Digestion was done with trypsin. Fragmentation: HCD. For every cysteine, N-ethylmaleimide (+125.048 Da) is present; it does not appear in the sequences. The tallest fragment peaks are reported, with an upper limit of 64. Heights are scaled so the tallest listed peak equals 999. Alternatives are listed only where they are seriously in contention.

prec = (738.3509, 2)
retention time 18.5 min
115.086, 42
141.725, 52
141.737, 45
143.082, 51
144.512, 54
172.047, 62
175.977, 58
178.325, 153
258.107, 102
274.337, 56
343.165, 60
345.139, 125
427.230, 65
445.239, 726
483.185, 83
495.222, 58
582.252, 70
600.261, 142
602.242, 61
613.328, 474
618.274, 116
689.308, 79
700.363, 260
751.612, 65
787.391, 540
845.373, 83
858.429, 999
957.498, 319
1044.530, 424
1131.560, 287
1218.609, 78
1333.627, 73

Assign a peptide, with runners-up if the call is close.
AADSSSVASSPAPSNK 99%

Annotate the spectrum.
ion	m/z
y4	445.239
y6	613.328
y7	700.363
y8	787.391
y9	858.429
y10	957.498
y11	1044.530
y12	1131.560
y14	1333.627
b2	143.082
b3	258.107
b4	345.139
b7	618.274
b8	689.308
y4-H2O	427.230
b7-H2O	600.261
a2	115.086

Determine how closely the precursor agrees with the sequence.
Against the calculated m/z of 738.3523, the error is -1.8 ppm.

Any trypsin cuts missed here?
No missed sites.